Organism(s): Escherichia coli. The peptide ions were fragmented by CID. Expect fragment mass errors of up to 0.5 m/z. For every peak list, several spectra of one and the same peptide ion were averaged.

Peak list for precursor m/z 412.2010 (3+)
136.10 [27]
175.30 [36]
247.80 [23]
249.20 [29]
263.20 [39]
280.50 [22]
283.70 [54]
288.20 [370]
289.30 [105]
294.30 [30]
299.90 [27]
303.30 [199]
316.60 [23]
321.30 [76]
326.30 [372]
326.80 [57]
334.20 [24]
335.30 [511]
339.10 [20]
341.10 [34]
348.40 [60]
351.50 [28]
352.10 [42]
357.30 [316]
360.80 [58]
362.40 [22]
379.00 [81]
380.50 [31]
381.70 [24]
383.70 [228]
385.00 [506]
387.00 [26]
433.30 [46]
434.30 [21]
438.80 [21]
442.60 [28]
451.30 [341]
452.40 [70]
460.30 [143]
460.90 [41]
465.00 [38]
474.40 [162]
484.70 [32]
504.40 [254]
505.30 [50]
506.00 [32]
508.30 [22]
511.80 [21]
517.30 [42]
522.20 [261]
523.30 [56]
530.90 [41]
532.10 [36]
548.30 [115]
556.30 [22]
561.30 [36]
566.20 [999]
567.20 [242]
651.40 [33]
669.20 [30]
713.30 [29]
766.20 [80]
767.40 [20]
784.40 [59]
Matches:
#1 EHLAAM(ox)DYLR: 0.99
Modified residues: oxidation on M6
Explained intensity: 58%
Taxon: Escherichia coli
Residues whose order the peaks leave open: E1-A5, D7-Y8, L9-R10
Labelled peaks:
136.10 [27] <imm(Y)>
175.30 [36] <n/a>
247.80 [23] <n/a>
249.20 [29] <n/a>
263.20 [39] <n/a>
280.50 [22] <n/a>
283.70 [54] <n/a>
288.20 [370] <y2>
289.30 [105] <n/a>
294.30 [30] <n/a>
299.90 [27] <n/a>
303.30 [199] <n/a>
316.60 [23] <n/a>
321.30 [76] <n/a>
326.30 [372] <b6-H2O++>
326.80 [57] <n/a>
334.20 [24] <n/a>
335.30 [511] <b6++>
339.10 [20] <n/a>
341.10 [34] <n/a>
348.40 [60] <n/a>
351.50 [28] <n/a>
352.10 [42] <n/a>
357.30 [316] <y5++>
360.80 [58] <n/a>
362.40 [22] <n/a>
379.00 [81] <n/a>
380.50 [31] <n/a>
381.70 [24] <n/a>
383.70 [228] <b7-H2O++ or y6-H2O++>
385.00 [506] <n/a>
387.00 [26] <n/a>
433.30 [46] <n/a>
434.30 [21] <n/a>
438.80 [21] <n/a>
442.60 [28] <n/a>
451.30 [341] <y3 or b4>
452.40 [70] <n/a>
460.30 [143] <n/a>
460.90 [41] <n/a>
465.00 [38] <n/a>
474.40 [162] <b8++>
484.70 [32] <n/a>
504.40 [254] <n/a>
505.30 [50] <n/a>
506.00 [32] <n/a>
508.30 [22] <n/a>
511.80 [21] <n/a>
517.30 [42] <n/a>
522.20 [261] <b5>
523.30 [56] <b5 isotope>
530.90 [41] <n/a>
532.10 [36] <n/a>
548.30 [115] <y4-H2O>
556.30 [22] <n/a>
561.30 [36] <n/a>
566.20 [999] <y4>
567.20 [242] <y4 isotope>
651.40 [33] <n/a>
669.20 [30] <n/a>
713.30 [29] <y5>
766.20 [80] <n/a>
767.40 [20] <n/a>
784.40 [59] <n/a>